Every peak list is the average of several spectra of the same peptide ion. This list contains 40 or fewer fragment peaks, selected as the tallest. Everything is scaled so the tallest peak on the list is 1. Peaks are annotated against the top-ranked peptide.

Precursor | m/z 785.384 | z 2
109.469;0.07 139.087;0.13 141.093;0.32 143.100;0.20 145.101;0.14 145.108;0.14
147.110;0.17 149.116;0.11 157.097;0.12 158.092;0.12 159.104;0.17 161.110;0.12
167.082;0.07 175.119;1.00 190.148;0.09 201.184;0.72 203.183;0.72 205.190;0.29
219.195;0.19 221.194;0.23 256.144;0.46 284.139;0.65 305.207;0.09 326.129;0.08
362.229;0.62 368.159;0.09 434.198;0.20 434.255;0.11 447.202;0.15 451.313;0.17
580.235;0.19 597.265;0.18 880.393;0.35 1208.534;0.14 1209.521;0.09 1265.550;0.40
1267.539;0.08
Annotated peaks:
175.119  y1 +R
434.198  y4 +GSD
597.265  y5 +Y
880.393  y7 +PW
1208.534  y11
362.229  b1 +(itraq8)-G
158.092  y1-NH3
580.235  y5-NH3
447.202  internal PWY
305.207  cleaved tag
1209.521  y11 M+1
First choice: (itraq8)-GPSGSPWYGSDR [90%]
PTMs: an iTRAQ 8-plex tag on the N-terminus
Chemical formula: C62[13C]7H100N19[15N]O22
Monoisotopic mass: 1568.7526 Da
Intensity explained: 34%
Cleavages seen: 5 of 11

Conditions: The sample material stems from Arabidopsis thaliana. MS2 fragmentation method: HCD.